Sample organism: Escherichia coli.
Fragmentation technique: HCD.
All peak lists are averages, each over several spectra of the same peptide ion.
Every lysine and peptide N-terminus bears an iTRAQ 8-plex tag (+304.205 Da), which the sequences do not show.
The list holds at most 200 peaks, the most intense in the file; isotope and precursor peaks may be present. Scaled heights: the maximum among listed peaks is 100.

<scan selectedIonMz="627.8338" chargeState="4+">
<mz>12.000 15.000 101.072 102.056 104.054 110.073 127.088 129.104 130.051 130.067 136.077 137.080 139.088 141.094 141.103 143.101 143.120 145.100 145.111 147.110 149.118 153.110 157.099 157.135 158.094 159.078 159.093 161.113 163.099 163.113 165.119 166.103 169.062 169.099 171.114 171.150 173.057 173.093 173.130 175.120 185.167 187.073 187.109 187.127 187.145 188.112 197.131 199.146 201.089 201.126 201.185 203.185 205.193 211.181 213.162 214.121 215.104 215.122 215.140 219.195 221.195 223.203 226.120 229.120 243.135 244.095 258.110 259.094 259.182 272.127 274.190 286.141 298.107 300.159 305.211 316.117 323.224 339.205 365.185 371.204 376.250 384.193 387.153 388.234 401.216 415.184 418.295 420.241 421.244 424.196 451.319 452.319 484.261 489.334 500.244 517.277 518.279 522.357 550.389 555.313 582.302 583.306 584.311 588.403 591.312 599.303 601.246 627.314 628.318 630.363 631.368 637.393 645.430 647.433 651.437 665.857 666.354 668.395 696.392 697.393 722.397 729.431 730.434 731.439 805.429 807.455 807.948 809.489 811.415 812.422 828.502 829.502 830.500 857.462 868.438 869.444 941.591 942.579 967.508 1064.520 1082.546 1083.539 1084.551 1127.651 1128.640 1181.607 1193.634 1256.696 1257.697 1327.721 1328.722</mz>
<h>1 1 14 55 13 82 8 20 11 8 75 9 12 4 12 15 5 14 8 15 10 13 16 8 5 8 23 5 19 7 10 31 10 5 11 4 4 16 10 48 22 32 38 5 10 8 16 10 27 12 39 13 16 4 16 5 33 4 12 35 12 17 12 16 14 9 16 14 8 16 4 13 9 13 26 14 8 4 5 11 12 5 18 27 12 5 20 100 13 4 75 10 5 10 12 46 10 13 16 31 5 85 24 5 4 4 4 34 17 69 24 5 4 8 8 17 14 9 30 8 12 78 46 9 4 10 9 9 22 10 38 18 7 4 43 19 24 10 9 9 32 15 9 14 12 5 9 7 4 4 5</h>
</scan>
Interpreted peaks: 102.056 [Imm-E]; 136.077 [Imm-Y]; 137.080 [Imm-Y iso1]; 158.094 [y1-NH3+]; 175.120 [y1+]; 258.110 [internal-AEG]; 272.127 [internal-DGV]; 274.190 [y2+]; 286.141 [internal-LDG]; 298.107 [internal-EGE-H2O]; 300.159 [internal-VAE]; 305.211 [tag ion]; 316.117 [internal-EGE]; 371.204 [y3-NH3+]; 387.153 [internal-DGVD]; 388.234 [y3+]; 415.184 [internal-DVAE]; 420.241 [b1+]; 421.244 [b1+ iso1]; 500.244 [y4-NH3+]; 517.277 [y4+]; 518.279 [y4+ iso1]; 555.313 [a2+]; 583.306 [b2+]; 584.311 [b2+ iso1]; 630.363 [y5+]; 631.368 [y5+ iso1]; 668.395 [a3+]; 696.392 [b3+]; 697.393 [b3+ iso1]; 729.431 [y6+]; 730.434 [y6+ iso1]; 731.439 [y6+ iso2]; 811.415 [b4+]; 812.422 [b4+ iso1]; 828.502 [y7+]; 829.502 [y7+ iso1]; 830.500 [y7+ iso2]; 868.438 [b5+]; 869.444 [b5+ iso1]; 941.591 [y8+]; 942.579 [y8+ iso1]; 967.508 [b6+]; 1064.520 [b7-H2O+]; 1082.546 [b7+]; 1083.539 [b7+ iso1]; 1084.551 [b7+ iso2]; 1127.651 [y10+]; 1128.640 [y10+ iso1]; 1181.607 [b8+]; 1256.696 [y11+]; 1257.697 [y11+ iso1]; 1327.721 [y12+]; 1328.722 [y12+ iso1]
Match: DYLDGVDVAEGELVVLENVR
Estimated probability: 99%
Modified residues: only the fixed ones
Monoisotopic mass: 2507.3062 Da
Backbone bonds with an ion: 18 of 19
Protein match: Phosphoglycerate kinase (pgk, P0A799)
Protein positions: 94-113
Species: Escherichia coli